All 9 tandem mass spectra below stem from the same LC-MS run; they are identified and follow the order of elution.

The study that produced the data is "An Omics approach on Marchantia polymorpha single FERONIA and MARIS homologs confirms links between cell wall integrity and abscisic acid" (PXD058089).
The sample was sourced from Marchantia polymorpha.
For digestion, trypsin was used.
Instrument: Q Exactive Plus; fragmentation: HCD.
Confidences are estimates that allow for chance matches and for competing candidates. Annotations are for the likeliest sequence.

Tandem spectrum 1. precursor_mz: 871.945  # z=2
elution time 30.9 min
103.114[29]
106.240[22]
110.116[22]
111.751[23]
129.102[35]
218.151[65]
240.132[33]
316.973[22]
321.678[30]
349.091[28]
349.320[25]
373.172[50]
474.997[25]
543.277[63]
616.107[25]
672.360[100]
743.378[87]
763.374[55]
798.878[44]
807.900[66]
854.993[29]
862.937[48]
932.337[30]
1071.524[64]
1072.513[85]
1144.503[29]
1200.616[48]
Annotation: [(129.102, "y1-H2O"), (218.151, "y2"), (240.132, "b2-H2O"), (373.172, "b3"), (543.277, "b5"), (672.360, "y6"), (743.378, "y14²⁺"), (763.374, "b14²⁺"), (807.900, "y15²⁺"), (862.937, "prec-H2O²⁺"), (1071.524, "b10"), (1072.513, "y10"), (1200.616, "y11")]
Leading candidate: KEDGIKEEAAPVEEAK
Est. probability: 99%
Formula: C74H123N19O29
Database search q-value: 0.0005

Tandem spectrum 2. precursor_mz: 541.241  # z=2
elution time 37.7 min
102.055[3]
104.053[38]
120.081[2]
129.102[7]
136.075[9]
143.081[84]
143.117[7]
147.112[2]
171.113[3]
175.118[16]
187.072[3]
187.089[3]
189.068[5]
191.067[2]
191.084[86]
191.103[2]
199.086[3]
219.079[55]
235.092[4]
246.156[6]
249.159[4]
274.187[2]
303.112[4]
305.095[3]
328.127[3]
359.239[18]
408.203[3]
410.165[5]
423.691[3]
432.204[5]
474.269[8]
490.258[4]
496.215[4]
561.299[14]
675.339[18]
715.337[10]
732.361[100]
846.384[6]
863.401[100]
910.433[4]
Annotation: [(104.053, "immonium M"), (175.118, "y1"), (189.068, "internal MG"), (191.084, "a2"), (219.079, "b2"), (246.156, "y2"), (303.112, "internal MGN"), (359.239, "y3"), (423.691, "y8-NH3²⁺"), (432.204, "y8²⁺"), (474.269, "y4"), (561.299, "y5"), (675.339, "y6"), (715.337, "y7-NH3"), (732.361, "y7"), (863.401, "y8")]
Leading candidate: SMMGNSDLAR
Est. probability: 99%
Formula: C41H72N14O16S2
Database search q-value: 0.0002
From protein: Large ribosomal subunit protein uL4 C-terminal domain-containing protein (AXG93_2779s1090, A0A176W4M1)
Residues: 284-293

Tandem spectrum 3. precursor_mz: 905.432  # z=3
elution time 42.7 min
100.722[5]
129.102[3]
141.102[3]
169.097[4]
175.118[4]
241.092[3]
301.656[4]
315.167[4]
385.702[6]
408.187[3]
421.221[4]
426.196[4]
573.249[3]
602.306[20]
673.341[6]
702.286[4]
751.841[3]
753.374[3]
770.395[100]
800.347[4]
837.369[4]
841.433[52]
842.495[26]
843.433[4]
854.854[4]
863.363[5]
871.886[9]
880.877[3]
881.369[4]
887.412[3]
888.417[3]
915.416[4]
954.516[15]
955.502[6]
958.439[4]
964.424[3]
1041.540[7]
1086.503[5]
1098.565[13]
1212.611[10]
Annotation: [(129.102, "a2"), (141.102, "internal AP-CO"), (169.097, "internal AP"), (175.118, "y1"), (301.656, "y5²⁺"), (315.167, "b4"), (385.702, "y7²⁺"), (421.221, "y8²⁺"), (426.196, "b5-H2O"), (573.249, "b6"), (602.306, "y5"), (673.341, "y6"), (702.286, "b7"), (751.841, "b15²⁺"), (753.374, "y7-NH3"), (770.395, "y7"), (800.347, "b16-NH3²⁺"), (837.369, "b17²⁺"), (841.433, "y8"), (871.886, "b18-H2O²⁺"), (880.877, "b18²⁺"), (887.412, "b9"), (888.417, "b9 M+1"), (954.516, "y9"), (958.439, "b10"), (964.424, "b20-NH3²⁺"), (1041.540, "y10"), (1086.503, "b11"), (1098.565, "y11"), (1212.611, "y12")]
Leading candidate: VGGTEEEGKAQSNSQNGSIAPAPAMQR
Est. probability: 99%
Formula: C109H180N36O43S
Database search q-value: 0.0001

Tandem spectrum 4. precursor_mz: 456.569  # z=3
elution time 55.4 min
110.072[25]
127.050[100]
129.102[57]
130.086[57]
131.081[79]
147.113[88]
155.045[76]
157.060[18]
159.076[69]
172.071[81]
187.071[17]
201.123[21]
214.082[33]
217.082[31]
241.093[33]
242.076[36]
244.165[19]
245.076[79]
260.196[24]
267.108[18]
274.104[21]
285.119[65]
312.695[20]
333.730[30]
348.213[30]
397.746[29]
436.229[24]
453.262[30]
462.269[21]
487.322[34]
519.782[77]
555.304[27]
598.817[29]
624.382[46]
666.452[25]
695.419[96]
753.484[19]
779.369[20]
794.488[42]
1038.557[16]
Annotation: [(110.072, "immonium H"), (129.102, "y1-H2O"), (130.086, "y1-NH3"), (131.081, "internal SA-CO"), (147.113, "y1"), (155.045, "b2-NH3"), (159.076, "internal SA"), (172.071, "b2"), (187.071, "internal AD"), (217.082, "internal DE-CO"), (241.093, "b3-H2O"), (242.076, "b3-NH3"), (244.165, "y4²⁺"), (245.076, "internal DE"), (260.196, "y2"), (274.104, "internal SAD"), (312.695, "y5²⁺"), (348.213, "y6²⁺"), (397.746, "y7²⁺"), (436.229, "internal AHNL"), (453.262, "y8-H2O²⁺"), (462.269, "y8²⁺"), (487.322, "y4"), (519.782, "y9²⁺"), (555.304, "y10²⁺"), (598.817, "y11²⁺"), (624.382, "y5"), (695.419, "y6"), (794.488, "y7"), (1038.557, "y9")]
Leading candidate: GNSADEVAHNLLK
Est. probability: 99%
Formula: C57H94N18O21
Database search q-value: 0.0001

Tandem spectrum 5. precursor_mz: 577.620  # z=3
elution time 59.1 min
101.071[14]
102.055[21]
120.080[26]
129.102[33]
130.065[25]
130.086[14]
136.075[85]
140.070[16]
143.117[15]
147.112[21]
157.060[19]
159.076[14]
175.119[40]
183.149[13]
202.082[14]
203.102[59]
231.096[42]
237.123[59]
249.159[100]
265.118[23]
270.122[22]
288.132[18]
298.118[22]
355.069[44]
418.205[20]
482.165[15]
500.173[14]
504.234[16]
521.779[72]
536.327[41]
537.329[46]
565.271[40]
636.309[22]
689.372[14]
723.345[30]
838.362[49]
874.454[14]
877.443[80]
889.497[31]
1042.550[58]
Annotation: [(102.055, "immonium E"), (175.119, "y1"), (203.102, "a2"), (231.096, "b2"), (521.779, "y9²⁺"), (874.454, "y7"), (1042.550, "y9")]
Leading candidate: TEETDLPAAEELEKR
Est. probability: 90%
Formula: C72H119N19O30
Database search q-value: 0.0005
From protein: ACB domain-containing protein (AXG93_2024s1020, A0A176VJE2)
Residues: 97-111
Likely interfering peptide: EWDSAFQDR, charge 2, m/z 577.25; its peaks: y3 418.205, y4 565.271, y5 636.309, y6 723.345, y7 838.362

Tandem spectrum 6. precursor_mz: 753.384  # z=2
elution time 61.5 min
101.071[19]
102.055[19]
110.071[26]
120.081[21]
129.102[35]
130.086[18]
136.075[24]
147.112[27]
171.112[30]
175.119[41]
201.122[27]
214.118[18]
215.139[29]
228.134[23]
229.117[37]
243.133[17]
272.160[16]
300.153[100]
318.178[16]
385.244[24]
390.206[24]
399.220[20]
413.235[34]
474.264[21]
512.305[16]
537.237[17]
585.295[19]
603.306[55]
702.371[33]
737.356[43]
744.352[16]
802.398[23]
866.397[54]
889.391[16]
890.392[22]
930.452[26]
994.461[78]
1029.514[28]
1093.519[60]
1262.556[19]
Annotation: [(101.071, "immonium Q"), (102.055, "immonium E"), (171.112, "b2"), (175.119, "y1"), (201.122, "internal TV"), (215.139, "internal EI-CO"), (228.134, "internal VQ"), (243.133, "internal EI"), (272.160, "a3"), (300.153, "b3"), (385.244, "a4"), (390.206, "y3"), (399.220, "internal GEIV"), (413.235, "b4"), (512.305, "b5"), (537.237, "y4"), (737.356, "y6"), (802.398, "y7-CH4SO"), (866.397, "y7"), (930.452, "y8-CH4SO"), (994.461, "y8"), (1093.519, "y9")]
Leading candidate: LGEIVQETVM(ox)QSR
Est. probability: 99%
Formula: C62H108N18O23S
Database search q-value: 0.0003

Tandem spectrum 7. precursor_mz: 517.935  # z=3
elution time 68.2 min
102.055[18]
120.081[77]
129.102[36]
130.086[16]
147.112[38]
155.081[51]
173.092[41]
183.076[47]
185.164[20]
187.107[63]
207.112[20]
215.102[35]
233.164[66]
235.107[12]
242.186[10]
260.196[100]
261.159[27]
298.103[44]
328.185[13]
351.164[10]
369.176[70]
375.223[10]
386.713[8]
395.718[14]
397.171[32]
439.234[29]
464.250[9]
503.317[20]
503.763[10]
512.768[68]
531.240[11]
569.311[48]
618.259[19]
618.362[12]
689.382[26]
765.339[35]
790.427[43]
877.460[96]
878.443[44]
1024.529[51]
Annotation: [(102.055, "a1"), (120.081, "immonium F"), (129.102, "y1-H2O"), (130.086, "y1-NH3"), (147.112, "y1"), (173.092, "a2"), (183.076, "b2-H2O"), (187.107, "internal DV-CO"), (207.112, "internal FS-CO"), (215.102, "internal DV"), (233.164, "internal IF-CO"), (235.107, "internal FS"), (242.186, "y2-H2O"), (260.196, "y2"), (261.159, "internal IF"), (298.103, "b3-H2O"), (328.185, "internal DVI"), (375.223, "y3"), (386.713, "y7-H2O²⁺"), (395.718, "y7²⁺"), (397.171, "b4-H2O"), (439.234, "y8²⁺"), (503.317, "y4"), (503.763, "y9-H2O²⁺"), (512.768, "y9²⁺"), (569.311, "y10²⁺"), (689.382, "y6"), (790.427, "y7"), (877.460, "y8"), (1024.529, "y9")]
Leading candidate: EADVIFSTADKDLK
Est. probability: 99%
Formula: C68H110N16O25
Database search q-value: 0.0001
From protein: Uncharacterized protein (AXG93_2381s1380, A0A176VQ56)
Residues: 2259-2272

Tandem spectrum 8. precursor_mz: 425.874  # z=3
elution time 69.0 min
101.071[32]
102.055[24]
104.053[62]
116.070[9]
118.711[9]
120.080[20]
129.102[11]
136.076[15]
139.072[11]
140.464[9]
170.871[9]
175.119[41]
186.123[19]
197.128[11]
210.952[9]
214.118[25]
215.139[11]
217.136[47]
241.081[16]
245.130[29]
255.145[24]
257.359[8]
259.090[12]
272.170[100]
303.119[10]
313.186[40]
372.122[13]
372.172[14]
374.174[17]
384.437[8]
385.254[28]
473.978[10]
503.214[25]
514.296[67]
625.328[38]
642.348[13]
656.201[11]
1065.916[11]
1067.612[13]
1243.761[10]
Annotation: [(101.071, "immonium Q"), (102.055, "immonium E"), (104.053, "immonium M"), (175.119, "y1"), (217.136, "a2"), (241.081, "internal EE-H2O"), (245.130, "b2"), (255.145, "y2-NH3"), (259.090, "internal EE"), (272.170, "y2"), (372.172, "internal LEE"), (374.174, "b3"), (385.254, "y3"), (503.214, "b4"), (514.296, "y4"), (625.328, "y5-NH3"), (642.348, "y5")]
Leading candidate: MLEEMQEIPR
Est. probability: 99%
Formula: C53H90N14O18S2
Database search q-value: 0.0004
From protein: Cyanate hydratase (CYN, A0A176VHU2)
Residues: 67-76

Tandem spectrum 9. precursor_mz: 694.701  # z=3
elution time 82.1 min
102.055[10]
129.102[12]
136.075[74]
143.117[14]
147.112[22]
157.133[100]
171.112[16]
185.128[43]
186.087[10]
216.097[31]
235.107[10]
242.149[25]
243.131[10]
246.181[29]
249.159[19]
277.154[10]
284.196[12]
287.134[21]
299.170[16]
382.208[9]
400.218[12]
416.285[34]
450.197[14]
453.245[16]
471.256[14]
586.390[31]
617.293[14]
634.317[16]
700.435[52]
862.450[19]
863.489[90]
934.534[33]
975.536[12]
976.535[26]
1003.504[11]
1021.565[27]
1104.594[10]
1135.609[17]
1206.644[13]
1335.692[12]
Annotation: [(102.055, "immonium E"), (129.102, "y1-H2O"), (136.075, "immonium Y"), (143.117, "internal GI-CO"), (147.112, "y1"), (157.133, "a2"), (171.112, "internal GI"), (185.128, "b2"), (186.087, "internal AN"), (216.097, "internal NT"), (235.107, "internal AY"), (243.131, "internal IE"), (246.181, "y2"), (249.159, "internal YI-CO"), (277.154, "internal YI"), (284.196, "internal IGI"), (287.134, "internal NTA"), (299.170, "b3"), (382.208, "b4-H2O"), (400.218, "b4"), (416.285, "y4"), (450.197, "internal NTAY"), (453.245, "b5-H2O"), (471.256, "b5"), (586.390, "y6"), (617.293, "b6-NH3"), (634.317, "b6"), (700.435, "y7"), (863.489, "y8"), (934.534, "y9"), (1021.565, "y10"), (1135.609, "y11"), (1206.644, "y12"), (1335.692, "y13")]
Leading candidate: AINTAYIEANSAYNGIGIVK
Est. probability: 99%
Formula: C93H148N24O30
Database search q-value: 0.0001
From protein: ATP-dependent 6-phosphofructokinase (PFK, A0A176VE92)
Residues: 344-363